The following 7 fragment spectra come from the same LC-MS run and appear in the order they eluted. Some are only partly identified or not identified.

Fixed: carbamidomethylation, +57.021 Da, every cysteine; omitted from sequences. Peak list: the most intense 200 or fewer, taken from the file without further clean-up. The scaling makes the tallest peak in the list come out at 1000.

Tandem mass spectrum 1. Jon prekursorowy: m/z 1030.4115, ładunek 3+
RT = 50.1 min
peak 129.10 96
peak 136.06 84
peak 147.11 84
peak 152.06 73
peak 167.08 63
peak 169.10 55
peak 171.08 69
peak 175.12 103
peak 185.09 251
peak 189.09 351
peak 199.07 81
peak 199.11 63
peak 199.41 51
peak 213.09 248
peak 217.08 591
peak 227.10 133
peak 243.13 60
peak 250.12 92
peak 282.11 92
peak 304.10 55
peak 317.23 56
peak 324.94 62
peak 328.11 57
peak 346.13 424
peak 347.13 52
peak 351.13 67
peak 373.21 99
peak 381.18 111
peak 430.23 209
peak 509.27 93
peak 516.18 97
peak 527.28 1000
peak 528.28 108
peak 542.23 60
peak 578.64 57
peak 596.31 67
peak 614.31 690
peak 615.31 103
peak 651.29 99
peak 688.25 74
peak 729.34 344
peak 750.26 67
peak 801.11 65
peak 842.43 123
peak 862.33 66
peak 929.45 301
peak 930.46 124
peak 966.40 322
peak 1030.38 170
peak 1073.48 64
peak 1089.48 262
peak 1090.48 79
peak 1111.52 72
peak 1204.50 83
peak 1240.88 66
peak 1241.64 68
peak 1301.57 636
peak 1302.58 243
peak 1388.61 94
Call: SEEMGDTLEEGSAS(+79.97)PTSPDCSLDSPGPEK (prob. 75%); SEEMGDTLEEGS(+79.97)ASPTSPDCSLDSPGPEK (prob. 10%); SEEMGDTLEEGSASPTS(+79.97)PDCSLDSPGPEK (prob. 10%)
Interpreted peaks (top candidate): 147.11 -> y1 | 373.21 -> y3 | 430.23 -> y4 | 527.28 -> y5 | 614.31 -> y6 | 729.34 -> y7 | 842.43 -> y8 | 929.45 -> y9 | 1089.48 -> y10 | 1204.50 -> y11 | 1301.57 -> y12 | 651.29 -> y12++ | 1388.61 -> y13 | 217.08 -> b2 | 346.13 -> b3 | 750.26 -> b7 | 129.10 -> y1-H2O | 509.27 -> y5-H2O | 596.31 -> y6-H2O | 199.07 -> b2-H2O | 328.11 -> b3-H2O | 516.18 -> b5-H2O | 189.09 -> a2 | 167.08 -> int(SP-H2O) | 185.09 -> int(SP) | 199.11 -> int(PT) | 213.09 -> int(PD) | 227.10 -> int(PE) | 243.13 -> int(LE) | 304.10 -> int(MGD) | 381.18 -> int(PGPE) | 347.13 -> b3 isotope | 528.28 -> y5 isotope | 615.31 -> y6 isotope | 930.46 -> y9 isotope | 1090.48 -> y10 isotope | 1302.58 -> y12 isotope

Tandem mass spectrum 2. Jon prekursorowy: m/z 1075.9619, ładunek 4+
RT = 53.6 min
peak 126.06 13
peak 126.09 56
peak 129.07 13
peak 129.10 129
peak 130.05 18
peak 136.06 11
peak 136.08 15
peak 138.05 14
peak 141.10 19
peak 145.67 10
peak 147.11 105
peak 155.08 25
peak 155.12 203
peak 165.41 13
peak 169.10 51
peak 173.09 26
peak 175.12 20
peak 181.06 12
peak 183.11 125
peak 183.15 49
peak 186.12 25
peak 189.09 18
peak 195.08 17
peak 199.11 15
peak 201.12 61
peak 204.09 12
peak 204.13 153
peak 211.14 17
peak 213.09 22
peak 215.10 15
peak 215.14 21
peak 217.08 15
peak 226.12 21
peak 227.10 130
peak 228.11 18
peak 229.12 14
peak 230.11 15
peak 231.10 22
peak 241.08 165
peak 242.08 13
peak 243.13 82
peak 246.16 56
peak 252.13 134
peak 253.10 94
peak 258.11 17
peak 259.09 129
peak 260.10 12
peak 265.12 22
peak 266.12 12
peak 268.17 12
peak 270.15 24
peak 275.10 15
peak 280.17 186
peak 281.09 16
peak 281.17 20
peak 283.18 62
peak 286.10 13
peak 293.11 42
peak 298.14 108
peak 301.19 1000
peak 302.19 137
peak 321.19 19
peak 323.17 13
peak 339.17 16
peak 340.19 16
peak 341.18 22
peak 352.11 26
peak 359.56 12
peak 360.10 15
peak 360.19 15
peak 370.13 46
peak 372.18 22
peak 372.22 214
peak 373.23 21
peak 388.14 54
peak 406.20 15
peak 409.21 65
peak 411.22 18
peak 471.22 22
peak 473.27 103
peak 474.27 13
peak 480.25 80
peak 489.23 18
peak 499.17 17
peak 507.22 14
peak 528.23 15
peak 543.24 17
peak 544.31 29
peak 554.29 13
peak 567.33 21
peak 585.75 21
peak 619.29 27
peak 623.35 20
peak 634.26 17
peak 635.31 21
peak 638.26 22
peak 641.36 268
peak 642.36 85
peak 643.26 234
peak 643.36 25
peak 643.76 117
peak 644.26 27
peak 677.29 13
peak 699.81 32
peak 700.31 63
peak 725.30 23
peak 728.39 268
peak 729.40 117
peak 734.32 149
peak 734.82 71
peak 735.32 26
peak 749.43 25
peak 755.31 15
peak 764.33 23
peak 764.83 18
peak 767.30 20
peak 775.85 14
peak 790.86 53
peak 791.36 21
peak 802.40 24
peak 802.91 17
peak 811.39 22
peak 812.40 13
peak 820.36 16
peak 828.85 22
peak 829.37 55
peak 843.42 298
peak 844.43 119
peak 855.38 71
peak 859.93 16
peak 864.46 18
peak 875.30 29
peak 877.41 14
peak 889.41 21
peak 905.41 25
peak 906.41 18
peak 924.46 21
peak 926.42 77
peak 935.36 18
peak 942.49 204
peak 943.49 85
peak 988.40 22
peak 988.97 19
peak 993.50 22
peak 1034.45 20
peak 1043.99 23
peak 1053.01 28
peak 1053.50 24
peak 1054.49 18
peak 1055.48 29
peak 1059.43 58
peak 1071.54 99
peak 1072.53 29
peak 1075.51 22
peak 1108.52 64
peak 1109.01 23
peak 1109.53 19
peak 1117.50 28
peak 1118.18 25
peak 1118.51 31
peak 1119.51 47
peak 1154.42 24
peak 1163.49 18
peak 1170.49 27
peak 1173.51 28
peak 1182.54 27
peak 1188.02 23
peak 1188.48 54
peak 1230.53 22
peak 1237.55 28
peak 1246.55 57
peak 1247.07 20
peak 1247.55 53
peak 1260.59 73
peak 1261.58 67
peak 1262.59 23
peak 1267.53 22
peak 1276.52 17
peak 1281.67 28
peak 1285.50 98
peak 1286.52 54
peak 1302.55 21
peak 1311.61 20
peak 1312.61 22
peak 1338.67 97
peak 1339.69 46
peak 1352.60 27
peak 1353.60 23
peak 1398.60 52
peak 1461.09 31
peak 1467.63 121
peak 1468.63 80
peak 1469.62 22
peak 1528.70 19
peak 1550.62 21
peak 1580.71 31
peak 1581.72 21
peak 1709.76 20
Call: S(+79.97)LPEALRDEDEDDLEEEEEEQDHQGPLEVDSPATAPGK as its M+2 isotope (prob. 98%)
Calculated monoisotopic mass: 4297.8184 Da
Matched intensity: 69%
Backbone bonds with an ion: 19 of 37
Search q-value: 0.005
Interpreted peaks: 147.11 -> y1 | 204.13 -> y2 | 301.19 -> y3 | 372.22 -> y4 | 473.27 -> y5 | 544.31 -> y6 | 641.36 -> y7 | 321.19 -> y7++ | 728.39 -> y8 | 843.42 -> y9 | 942.49 -> y10 | 1071.54 -> y11 | 1281.67 -> y13 | 1338.67 -> y14 | 802.40 -> y16++ | 859.93 -> y17++ | 1053.01 -> y20++ | 1117.50 -> y21++ | 1246.55 -> y23++ | 281.09 -> b2 | 129.10 -> y1-H2O | 186.12 -> y2-H2O | 283.18 -> y3-H2O | 623.35 -> y7-H2O | 1054.49 -> y11-NH3 | 1043.99 -> y20-H2O++ | 1173.51 -> y22-NH3++ | 1302.55 -> y24-NH3++ | 183.11 -> b2-H3PO4 | 280.17 -> b3-H3PO4 | 409.21 -> b4-H3PO4 | 480.25 -> b5-H3PO4 | 749.43 -> b7-H3PO4 | 864.46 -> b8-H3PO4 | 993.50 -> b9-H3PO4 | 1108.52 -> b10-H3PO4 | 1188.48 -> b10-H2O | 1237.55 -> b11-H3PO4 | 619.29 -> b11-H3PO4++ | 1352.60 -> b12-H3PO4 | 1467.63 -> b13-H3PO4 | 734.32 -> b13-H3PO4++ | 1580.71 -> b14-H3PO4 | 790.86 -> b14-H3PO4++ | 1709.76 -> b15-H3PO4 | 855.38 -> b15-H3PO4++ | 253.10 -> a2 | 141.10 -> int(PA-CO) | 155.08 -> int(GP) | 169.10 -> int(PA) | 173.09 -> int(AT) | 183.15 -> int(LP-CO) | 199.11 -> int(PE-CO) | 201.12 -> int(DL-CO) | 211.14 -> int(LP) | 215.10 -> int(VD) | 215.14 -> int(LE-CO) | 226.12 -> int(APG) | 227.10 -> int(PE) | 229.12 -> int(DL) | 230.11 -> int(EQ-CO) | 231.10 -> int(EE-CO) | 241.08 -> int(EE-H2O) | 243.13 -> int(LE) | 252.13 -> int(PAT-H2O) | 258.11 -> int(EQ) | 259.09 -> int(EE) | 268.17 -> int(GPL) | 270.15 -> int(PAT) | 298.14 -> int(PEA) | 340.19 -> int(LPE) | 341.18 -> int(PATA) | 360.10 -> int(DED) | 370.13 -> int(EEE-H2O) | 372.18 -> int(LEE) | 388.14 -> int(EEE) | 411.22 -> int(LPEA) | 554.29 -> int(PLEVD) | 567.33 -> int(PEALR) | 228.11 -> int(PE) isotope | 242.08 -> int(EE-H2O) isotope | 260.10 -> int(EE) isotope | 281.17 -> b3-H3PO4 isotope | 302.19 -> y3 isotope | 373.23 -> y4 isotope | 474.27 -> y5 isotope | 729.40 -> y8 isotope | 734.82 -> b13-H3PO4++ isotope | 735.32 -> b13-H3PO4++ 2nd isotope | 791.36 -> b14-H3PO4++ isotope | 802.91 -> y16++ isotope | 844.43 -> y9 isotope | 943.49 -> y10 isotope | 1053.50 -> y20++ isotope | 1072.53 -> y11 isotope | 1109.53 -> b10-H3PO4 isotope | 1353.60 -> b12-H3PO4 isotope | 1468.63 -> b13-H3PO4 isotope | 1581.72 -> b14-H3PO4 isotope

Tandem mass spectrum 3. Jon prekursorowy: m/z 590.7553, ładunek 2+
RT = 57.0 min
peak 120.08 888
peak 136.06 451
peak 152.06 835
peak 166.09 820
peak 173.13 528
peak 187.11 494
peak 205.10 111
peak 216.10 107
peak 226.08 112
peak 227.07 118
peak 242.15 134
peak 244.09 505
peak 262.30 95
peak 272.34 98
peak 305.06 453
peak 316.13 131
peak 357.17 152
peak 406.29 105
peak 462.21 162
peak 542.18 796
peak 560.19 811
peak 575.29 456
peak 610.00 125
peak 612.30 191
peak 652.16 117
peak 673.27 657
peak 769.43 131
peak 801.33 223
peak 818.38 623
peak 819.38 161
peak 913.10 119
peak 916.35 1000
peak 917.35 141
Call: HS(+79.97)PSALQDVF (prob. 98%)
Calculated monoisotopic mass: 1179.4962 Da
Matched intensity: 70%
Backbone bonds with an ion: 6 of 9
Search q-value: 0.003
Interpreted peaks: 166.09 -> y1 | 305.06 -> b2 | 560.19 -> b5 | 673.27 -> b6 | 801.33 -> b7 | 916.35 -> b8 | 462.21 -> b5-H3PO4 | 542.18 -> b5-H2O | 575.29 -> b6-H3PO4 | 818.38 -> b8-H3PO4 | 216.10 -> int(QD-CO) | 242.15 -> int(LQ) | 244.09 -> int(QD) | 357.17 -> int(LQD) | 612.30 -> int(PSALQD) | 120.08 -> Imm-F | 819.38 -> b8-H3PO4 isotope | 917.35 -> b8 isotope

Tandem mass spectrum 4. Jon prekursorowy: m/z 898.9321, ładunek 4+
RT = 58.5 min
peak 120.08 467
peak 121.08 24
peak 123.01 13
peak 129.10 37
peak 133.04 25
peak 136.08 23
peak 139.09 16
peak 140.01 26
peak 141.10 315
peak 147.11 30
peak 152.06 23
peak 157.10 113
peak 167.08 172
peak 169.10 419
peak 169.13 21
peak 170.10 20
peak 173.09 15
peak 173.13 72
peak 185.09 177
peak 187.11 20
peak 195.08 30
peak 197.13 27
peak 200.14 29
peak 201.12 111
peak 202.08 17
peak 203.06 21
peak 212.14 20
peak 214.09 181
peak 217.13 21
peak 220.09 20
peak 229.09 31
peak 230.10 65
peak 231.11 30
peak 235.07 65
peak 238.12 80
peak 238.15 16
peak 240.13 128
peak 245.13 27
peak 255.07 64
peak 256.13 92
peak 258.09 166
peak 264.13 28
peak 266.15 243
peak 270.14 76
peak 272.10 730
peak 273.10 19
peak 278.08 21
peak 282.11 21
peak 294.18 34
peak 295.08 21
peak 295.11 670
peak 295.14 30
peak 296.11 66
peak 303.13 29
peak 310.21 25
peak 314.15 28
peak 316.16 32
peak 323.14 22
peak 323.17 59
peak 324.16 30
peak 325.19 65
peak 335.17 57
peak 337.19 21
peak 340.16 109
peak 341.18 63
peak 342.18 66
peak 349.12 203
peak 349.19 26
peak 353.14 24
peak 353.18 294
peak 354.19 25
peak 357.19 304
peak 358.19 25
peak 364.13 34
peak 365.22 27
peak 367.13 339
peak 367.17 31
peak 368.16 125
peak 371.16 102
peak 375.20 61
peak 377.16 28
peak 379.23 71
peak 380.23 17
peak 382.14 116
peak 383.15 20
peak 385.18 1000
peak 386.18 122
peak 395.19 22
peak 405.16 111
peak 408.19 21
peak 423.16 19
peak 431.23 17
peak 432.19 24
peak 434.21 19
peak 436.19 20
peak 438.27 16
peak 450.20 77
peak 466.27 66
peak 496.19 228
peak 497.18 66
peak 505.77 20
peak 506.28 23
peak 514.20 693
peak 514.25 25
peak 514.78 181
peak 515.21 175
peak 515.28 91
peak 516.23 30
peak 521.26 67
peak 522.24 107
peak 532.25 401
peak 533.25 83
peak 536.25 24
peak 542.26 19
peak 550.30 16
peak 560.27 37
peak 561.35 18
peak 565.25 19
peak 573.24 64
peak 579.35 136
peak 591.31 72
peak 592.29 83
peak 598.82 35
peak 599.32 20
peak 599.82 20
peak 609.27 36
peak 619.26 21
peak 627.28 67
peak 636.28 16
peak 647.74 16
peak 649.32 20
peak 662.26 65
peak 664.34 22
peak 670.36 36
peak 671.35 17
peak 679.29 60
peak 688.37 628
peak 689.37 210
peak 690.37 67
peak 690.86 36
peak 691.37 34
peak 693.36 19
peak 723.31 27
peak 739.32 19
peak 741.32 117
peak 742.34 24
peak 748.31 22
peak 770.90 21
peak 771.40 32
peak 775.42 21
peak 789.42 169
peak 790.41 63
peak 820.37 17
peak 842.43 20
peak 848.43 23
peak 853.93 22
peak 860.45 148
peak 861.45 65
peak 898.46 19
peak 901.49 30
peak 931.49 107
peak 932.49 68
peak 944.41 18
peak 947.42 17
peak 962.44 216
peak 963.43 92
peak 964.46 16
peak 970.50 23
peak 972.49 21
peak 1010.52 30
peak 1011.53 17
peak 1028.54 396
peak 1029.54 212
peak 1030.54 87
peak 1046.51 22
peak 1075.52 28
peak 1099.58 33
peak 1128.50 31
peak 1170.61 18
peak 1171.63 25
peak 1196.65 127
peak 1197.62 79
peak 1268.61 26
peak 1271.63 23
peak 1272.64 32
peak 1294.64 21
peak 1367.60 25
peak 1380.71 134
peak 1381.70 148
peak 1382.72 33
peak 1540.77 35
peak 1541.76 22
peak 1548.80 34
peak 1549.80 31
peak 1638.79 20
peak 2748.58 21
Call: SLS(+79.97)PVLPAAHGSAPASDPCFPAPSPAPAATPPEAFK as its M+2 isotope (prob. 75%); SLSPVLPAAHGS(+79.97)APASDPCFPAPSPAPAATPPEAFK as its M+2 isotope (prob. 20%)
Interpreted peaks (top candidate): 147.11 -> y1 | 294.18 -> y2 | 365.22 -> y3 | 591.31 -> y5 | 688.37 -> y6 | 789.42 -> y7 | 860.45 -> y8 | 931.49 -> y9 | 1028.54 -> y10 | 514.78 -> y10++ | 1099.58 -> y11 | 550.30 -> y11++ | 1196.65 -> y12 | 598.82 -> y12++ | 1380.71 -> y14 | 690.86 -> y14++ | 1548.80 -> y16 | 848.43 -> y17++ | 201.12 -> b2 | 1268.61 -> b13 | 129.10 -> y1-H2O | 670.36 -> y6-H2O | 671.35 -> y6-NH3 | 771.40 -> y7-H2O | 842.43 -> y8-H2O | 1010.52 -> y10-H2O | 505.77 -> y10-H2O++ | 270.14 -> b3-H3PO4 | 466.27 -> b5-H3PO4 | 579.35 -> b6-H3PO4 | 1170.61 -> b13-H3PO4 | 1540.77 -> b17-H3PO4 | 770.90 -> b17-H3PO4++ | 173.13 -> a2 | 238.12 -> int(SAP-H2O) | 240.13 -> int(PAA) | 256.13 -> int(SAP) | 266.15 -> int(PAP) | 310.21 -> int(PVL) | 316.16 -> int(FPA) | 324.16 -> int(PPE) | 337.19 -> int(PAPA) | 341.18 -> int(PAAT) | 353.18 -> int(PAPS) | 364.13 -> int(S(+79.97)PV) | 371.16 -> int(PASD) | 395.19 -> int(PPEA) | 405.16 -> int(PCF) | 434.21 -> int(PAAHG) | 542.26 -> int(PPEAF) | 120.08 -> Imm-F | 133.04 -> Imm-C(cam) | 121.08 -> Imm-F isotope | 354.19 -> int(PAPS) isotope | 515.28 -> y10++ isotope | 599.32 -> y12++ isotope | 599.82 -> y12++ 2nd isotope | 689.37 -> y6 isotope | 690.37 -> y6 2nd isotope | 691.37 -> y6 3rd isotope | 861.45 -> y8 isotope | 932.49 -> y9 isotope | 1011.53 -> y10-H2O isotope | 1029.54 -> y10 isotope | 1030.54 -> y10 2nd isotope | 1381.70 -> y14 isotope | 1549.80 -> y16 isotope

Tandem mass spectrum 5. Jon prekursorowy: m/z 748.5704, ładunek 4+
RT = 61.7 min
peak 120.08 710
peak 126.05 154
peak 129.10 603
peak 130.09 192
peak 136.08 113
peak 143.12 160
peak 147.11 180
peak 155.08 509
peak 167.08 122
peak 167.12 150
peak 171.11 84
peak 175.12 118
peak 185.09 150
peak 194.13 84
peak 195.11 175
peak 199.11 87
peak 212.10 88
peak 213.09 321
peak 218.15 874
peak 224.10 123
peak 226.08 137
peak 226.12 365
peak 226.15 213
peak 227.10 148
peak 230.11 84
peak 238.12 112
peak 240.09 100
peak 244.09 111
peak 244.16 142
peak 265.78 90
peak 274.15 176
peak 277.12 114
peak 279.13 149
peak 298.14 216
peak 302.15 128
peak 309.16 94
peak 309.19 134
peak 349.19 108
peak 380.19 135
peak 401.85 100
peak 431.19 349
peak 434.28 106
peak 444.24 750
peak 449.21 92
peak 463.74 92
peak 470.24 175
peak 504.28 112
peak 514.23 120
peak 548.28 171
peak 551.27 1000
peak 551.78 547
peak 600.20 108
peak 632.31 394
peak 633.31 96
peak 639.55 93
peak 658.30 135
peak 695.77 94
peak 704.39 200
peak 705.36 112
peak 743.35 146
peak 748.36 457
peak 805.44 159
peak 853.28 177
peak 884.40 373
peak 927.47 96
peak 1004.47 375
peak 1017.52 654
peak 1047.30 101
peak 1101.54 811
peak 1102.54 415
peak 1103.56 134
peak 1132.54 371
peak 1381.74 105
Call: MDSS(+79.97)NTQGIENPGFETTPPFQGMPEAK as its M+1 isotope (prob. 20%); MDS(+79.97)SNTQGIENPGFETTPPFQGMPEAK as its M+1 isotope (prob. 20%); MDSSNT(+79.97)QGIENPGFETTPPFQGMPEAK as its M+1 isotope (prob. 10%); MDSSNTQGIENPGFETT(+79.97)PPFQGMPEAK as its M+1 isotope (prob. 5%); anything else (prob. 45%)
Interpreted peaks (top candidate): 147.11 -> y1 | 218.15 -> y2 | 444.24 -> y4 | 632.31 -> y6 | 1101.54 -> y10 | 551.27 -> y10++ | 129.10 -> y1-H2O | 130.09 -> y1-NH3 | 298.14 -> int(PEA) | 302.15 -> int(PGF) | 431.19 -> int(PGFE) | 470.24 -> int(PPFQ) | 658.30 -> int(PPFQGM) | 120.08 -> Imm-F | 551.78 -> y10++ isotope | 633.31 -> y6 isotope | 1102.54 -> y10 isotope

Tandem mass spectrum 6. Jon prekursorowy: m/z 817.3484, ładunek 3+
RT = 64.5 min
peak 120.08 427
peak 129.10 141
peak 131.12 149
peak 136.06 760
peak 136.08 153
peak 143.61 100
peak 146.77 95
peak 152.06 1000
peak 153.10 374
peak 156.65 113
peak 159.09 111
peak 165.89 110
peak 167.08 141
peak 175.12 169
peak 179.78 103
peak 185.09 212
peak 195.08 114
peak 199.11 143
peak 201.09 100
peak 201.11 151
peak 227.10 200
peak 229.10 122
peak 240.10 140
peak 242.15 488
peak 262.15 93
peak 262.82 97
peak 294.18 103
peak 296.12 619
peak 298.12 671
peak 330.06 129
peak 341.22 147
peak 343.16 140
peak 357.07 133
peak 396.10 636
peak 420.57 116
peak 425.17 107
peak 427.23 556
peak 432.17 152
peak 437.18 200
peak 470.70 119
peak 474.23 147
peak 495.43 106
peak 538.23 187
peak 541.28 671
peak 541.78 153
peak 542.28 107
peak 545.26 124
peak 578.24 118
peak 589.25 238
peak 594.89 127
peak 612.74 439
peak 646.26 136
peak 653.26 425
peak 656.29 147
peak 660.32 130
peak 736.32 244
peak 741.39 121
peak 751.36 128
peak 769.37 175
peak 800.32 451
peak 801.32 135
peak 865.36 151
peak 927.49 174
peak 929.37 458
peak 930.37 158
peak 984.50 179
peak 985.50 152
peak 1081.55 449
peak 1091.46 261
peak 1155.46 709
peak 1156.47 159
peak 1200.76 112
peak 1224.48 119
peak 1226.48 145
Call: LQTTDNLLPMS(+79.97)PEEFDEM(+15.99)SR as its M+1 isotope (prob. 90%)
Calculated monoisotopic mass: 2448.0226 Da
Matched intensity: 38%
Backbone bonds with an ion: 8 of 19
Interpreted peaks: 175.12 -> y1 | 262.15 -> y2 | 538.23 -> y4 | 653.26 -> y5 | 800.32 -> y6 | 929.37 -> y7 | 1155.46 -> y9 | 578.24 -> y9++ | 242.15 -> b2 | 589.25 -> y5-CH4SO | 736.32 -> y6-CH4SO | 1091.46 -> y9-CH4SO | 1224.48 -> y10-H3PO4 | 612.74 -> y10-H3PO4++ | 656.29 -> b6-NH3 | 769.37 -> b7-NH3 | 341.22 -> int(NLL) | 343.16 -> int(DNL) | 396.10 -> int(PMS(+79.97)) | 120.08 -> Imm-F | 801.32 -> y6 isotope | 930.37 -> y7 isotope | 1156.47 -> y9 isotope

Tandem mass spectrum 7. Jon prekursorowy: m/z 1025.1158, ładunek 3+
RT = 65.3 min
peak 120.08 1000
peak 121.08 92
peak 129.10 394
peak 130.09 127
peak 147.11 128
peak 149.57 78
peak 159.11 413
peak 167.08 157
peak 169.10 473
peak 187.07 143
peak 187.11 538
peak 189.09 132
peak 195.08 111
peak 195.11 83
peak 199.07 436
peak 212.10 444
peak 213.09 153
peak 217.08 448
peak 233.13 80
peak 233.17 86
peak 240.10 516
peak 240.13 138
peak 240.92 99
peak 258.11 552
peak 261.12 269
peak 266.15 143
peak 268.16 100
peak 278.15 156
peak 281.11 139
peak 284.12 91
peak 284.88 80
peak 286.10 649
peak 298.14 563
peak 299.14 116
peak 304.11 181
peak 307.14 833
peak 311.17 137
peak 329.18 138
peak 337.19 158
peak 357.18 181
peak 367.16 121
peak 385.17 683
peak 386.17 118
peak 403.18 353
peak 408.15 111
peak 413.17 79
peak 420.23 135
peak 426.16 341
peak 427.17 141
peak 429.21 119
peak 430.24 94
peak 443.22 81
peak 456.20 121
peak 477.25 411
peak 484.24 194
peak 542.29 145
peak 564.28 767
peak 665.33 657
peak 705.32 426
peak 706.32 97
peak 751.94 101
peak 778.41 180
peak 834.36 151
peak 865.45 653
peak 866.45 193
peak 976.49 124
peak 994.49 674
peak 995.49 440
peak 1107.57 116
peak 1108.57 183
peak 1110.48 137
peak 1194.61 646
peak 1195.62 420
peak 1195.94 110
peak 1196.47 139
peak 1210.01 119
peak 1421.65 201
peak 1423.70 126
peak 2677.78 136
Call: VSESVADDS(+79.97)SSRDSFTQSLESLTSGLCK as its M+1 isotope (prob. 35%); VSESVADDSS(+79.97)SRDSFTQSLESLTSGLCK as its M+1 isotope (prob. 20%); VSESVADDSSS(+79.97)RDSFTQSLESLTSGLCK as its M+1 isotope (prob. 20%); VSESVADDSSSRDS(+79.97)FTQSLESLTSGLCK as its M+1 isotope (prob. 20%)
Interpreted peaks (top candidate): 147.11 -> y1 | 307.14 -> y2 | 420.23 -> y3 | 477.25 -> y4 | 564.28 -> y5 | 665.33 -> y6 | 778.41 -> y7 | 865.45 -> y8 | 994.49 -> y9 | 1107.57 -> y10 | 1194.61 -> y11 | 1423.70 -> y13 | 187.11 -> b2 | 403.18 -> b4 | 129.10 -> y1-H2O | 130.09 -> y1-NH3 | 169.10 -> b2-H2O | 298.14 -> b3-H2O | 385.17 -> b4-H2O | 484.24 -> b5-H2O | 159.11 -> a2 | 187.07 -> int(AD) | 189.09 -> int(TS) | 199.07 -> int(SE-H2O) | 217.08 -> int(SE) | 286.10 -> int(SES-H2O) | 304.11 -> int(SES) | 311.17 -> int(QSL-H2O) | 329.18 -> int(QSL) | 120.08 -> Imm-F | 121.08 -> Imm-F isotope | 386.17 -> b4-H2O isotope | 866.45 -> y8 isotope | 995.49 -> y9 isotope | 1195.62 -> y11 isotope

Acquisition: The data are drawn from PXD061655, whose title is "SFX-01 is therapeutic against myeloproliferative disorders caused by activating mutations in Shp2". Organism: Mus musculus. The proteins underwent trypsin digestion. Acquisition instrument: Q Exactive.